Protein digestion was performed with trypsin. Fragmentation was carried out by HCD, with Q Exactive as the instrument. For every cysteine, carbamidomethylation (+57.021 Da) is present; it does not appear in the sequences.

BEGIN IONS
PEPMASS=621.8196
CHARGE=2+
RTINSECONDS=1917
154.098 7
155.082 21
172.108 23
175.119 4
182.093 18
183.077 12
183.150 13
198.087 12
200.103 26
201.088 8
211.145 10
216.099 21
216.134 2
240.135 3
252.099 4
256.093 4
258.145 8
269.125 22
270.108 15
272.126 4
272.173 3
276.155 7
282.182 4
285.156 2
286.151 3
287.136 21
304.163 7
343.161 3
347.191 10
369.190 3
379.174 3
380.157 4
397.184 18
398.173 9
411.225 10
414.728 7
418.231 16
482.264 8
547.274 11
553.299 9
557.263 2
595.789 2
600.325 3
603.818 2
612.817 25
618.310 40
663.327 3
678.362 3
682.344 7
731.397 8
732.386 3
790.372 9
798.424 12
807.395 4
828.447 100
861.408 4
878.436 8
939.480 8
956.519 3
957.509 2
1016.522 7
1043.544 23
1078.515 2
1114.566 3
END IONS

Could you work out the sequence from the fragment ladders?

Precursor: m/z 621.8196; charge: 2+; neutral mass: 1241.625 Da.

Beginning at water plus a proton (19.018), read the y ions from the C-terminus:
y2 276.155: +257.137 = maybe E + K, or R + T; order not shown
y3 347.191: +71.036 = A
y4 418.231: +71.040 = A
y5 547.274: +129.043 = E
y6 618.310: +71.036 = A
y7 731.397: +113.087 = L/I
y8 828.447: +97.050 = P
y9 956.519: +128.072 = Q
y10 1043.544: +87.025 = S
y11 1114.566: +71.022 = A
Taking the last y ion from MH+ leaves 128.07 = Q

b ladder, read from the N-terminal end, beginning with a proton (1.007):
b2 200.103: +199.096 = maybe A + Q; order not shown
b3 287.136: +87.033 = S

So far the sequence reads QASQPLAEAA[gap 257.137], with masses in place of the unread parts. L stands for leucine or isoleucine, which have the same mass.

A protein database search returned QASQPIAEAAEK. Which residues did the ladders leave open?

257.137: EK, 257.138 by calculation
Calculated mass 1241.625 Da; observed 1241.625 Da.

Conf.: 99%
Fragment annotation: 172.11 a(2), 182.09 b(2)-H2O, 183.08 b(2)-NH3, 183.15 internal PI-CO, 198.09 internal SQ-H2O, 200.10 b(2), 201.09 internal AE, 211.15 internal PI, 216.10 internal SQ, 258.15 y(2)-H2O, 269.13 b(3)-H2O, 270.11 b(3)-NH3, 272.13 internal AEA, 276.16 y(2), 282.18 internal PIA, 287.14 b(3), 343.16 internal AEAA, 347.19 y(3), 397.18 b(4)-H2O, 398.17 b(4)-NH3, 411.23 internal PIAE, 414.73 y(8)++, 418.23 y(4), 482.26 internal PIAEA, 547.27 y(5), 553.30 internal PIAEAA, 612.82 p-H2O++, 618.31 y(6), 678.36 b(7)-H2O, 731.40 y(7), 807.40 b(8)-H2O, 828.45 y(8), 878.44 b(9)-H2O, 939.48 y(9)-NH3, 956.52 y(9), 1043.54 y(10), 1078.52 b(11)-H2O, 1114.57 y(11)